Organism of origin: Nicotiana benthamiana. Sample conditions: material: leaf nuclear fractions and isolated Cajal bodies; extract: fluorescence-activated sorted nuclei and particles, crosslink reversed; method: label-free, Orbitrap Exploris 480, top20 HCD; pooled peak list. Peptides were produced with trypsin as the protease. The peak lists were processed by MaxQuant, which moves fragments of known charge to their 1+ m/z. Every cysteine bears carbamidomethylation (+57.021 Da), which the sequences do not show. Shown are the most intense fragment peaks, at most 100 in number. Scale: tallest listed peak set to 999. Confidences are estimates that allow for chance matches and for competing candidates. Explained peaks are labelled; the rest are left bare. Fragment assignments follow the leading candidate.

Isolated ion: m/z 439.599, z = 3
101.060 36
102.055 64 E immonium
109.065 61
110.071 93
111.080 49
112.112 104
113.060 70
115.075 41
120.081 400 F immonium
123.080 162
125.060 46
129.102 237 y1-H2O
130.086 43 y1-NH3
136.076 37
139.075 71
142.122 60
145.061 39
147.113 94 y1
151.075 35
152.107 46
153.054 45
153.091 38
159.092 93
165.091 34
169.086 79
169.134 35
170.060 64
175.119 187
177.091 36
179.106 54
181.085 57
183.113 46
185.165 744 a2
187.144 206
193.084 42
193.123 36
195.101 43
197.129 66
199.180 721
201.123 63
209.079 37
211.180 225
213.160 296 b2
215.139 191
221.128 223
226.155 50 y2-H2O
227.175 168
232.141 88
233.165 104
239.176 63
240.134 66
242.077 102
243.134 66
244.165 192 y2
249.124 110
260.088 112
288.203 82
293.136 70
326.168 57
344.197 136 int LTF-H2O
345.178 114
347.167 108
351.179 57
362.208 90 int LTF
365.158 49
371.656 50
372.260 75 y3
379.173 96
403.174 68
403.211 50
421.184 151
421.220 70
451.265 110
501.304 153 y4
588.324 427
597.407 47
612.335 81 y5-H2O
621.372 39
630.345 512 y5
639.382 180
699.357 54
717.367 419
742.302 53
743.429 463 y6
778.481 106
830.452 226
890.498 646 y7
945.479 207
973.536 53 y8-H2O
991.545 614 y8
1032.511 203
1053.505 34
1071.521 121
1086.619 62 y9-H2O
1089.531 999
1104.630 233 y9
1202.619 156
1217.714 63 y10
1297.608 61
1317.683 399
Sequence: VLLTFLEEKPK
Reliability: 99%
Intensity explained: 36%
Cleavages seen: 10 of 10
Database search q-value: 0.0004
Observed mass: 1315.775 Da
Order taken from the database: none